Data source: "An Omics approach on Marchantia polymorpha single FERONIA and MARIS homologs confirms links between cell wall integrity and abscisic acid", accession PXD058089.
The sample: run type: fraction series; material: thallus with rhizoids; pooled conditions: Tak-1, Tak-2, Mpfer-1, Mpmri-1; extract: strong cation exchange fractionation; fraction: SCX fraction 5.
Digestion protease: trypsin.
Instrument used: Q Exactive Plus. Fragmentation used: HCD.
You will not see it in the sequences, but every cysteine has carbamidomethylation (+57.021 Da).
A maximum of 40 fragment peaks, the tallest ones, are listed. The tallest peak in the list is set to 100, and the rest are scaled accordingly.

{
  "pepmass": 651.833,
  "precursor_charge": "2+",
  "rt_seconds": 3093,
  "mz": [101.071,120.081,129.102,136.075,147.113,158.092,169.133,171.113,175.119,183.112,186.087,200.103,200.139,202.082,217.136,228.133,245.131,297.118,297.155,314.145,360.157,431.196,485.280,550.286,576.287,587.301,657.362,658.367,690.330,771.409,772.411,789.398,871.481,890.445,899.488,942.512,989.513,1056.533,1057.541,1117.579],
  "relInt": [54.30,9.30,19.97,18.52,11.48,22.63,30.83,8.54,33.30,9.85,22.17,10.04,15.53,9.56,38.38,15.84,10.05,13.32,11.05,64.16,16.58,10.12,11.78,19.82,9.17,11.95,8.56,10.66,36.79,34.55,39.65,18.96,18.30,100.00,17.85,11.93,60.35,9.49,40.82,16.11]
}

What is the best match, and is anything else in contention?
- NAQVTVNTNWR	very high, 99%

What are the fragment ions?
175.119 -> y1 | 576.287 -> y4 | 690.330 -> y5 | 789.398 -> y6 | 890.445 -> y7 | 989.513 -> y8 | 1117.579 -> y9 | 186.087 -> b2 | 314.145 -> b3 | 550.286 -> y9-H2O^2 | 297.118 -> b3-NH3 | 158.092 -> a2 | 200.103 -> internal-AQ | 200.139 -> internal-QV-CO | 228.133 -> internal-QV | 101.071 -> imm Q

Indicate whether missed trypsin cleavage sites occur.
There are none.

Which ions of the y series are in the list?
y1, y4, y5, y6, y7, y8 and y9.